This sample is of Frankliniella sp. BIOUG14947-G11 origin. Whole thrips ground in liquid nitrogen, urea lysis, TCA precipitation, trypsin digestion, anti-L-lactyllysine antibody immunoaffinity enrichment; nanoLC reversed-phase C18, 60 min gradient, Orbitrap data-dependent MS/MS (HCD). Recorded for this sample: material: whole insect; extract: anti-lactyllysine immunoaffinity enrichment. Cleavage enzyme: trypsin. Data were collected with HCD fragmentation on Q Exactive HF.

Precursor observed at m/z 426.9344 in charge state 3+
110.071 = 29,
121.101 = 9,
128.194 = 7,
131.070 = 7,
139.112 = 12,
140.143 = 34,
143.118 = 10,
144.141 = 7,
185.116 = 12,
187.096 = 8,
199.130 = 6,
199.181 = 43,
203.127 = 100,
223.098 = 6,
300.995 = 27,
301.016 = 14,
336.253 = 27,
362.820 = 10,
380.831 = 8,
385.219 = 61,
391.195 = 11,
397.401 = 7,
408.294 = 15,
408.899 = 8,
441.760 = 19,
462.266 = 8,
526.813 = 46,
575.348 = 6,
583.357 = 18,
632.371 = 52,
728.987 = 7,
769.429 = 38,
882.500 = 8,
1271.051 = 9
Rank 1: LLGIIHGLTK(+58.01)R
Probability correct: 0.70
Competing matches: none
Peaks accounted for: {"385.219": "y_6²⁺", "632.371": "y_5", "526.813": "y_9²⁺", "199.181": "a_2", "769.429": "y_6", "110.071": "imm(H)", "441.760": "y_7²⁺", "583.357": "y_10²⁺", "462.266": "y_3", "575.348": "y_4"}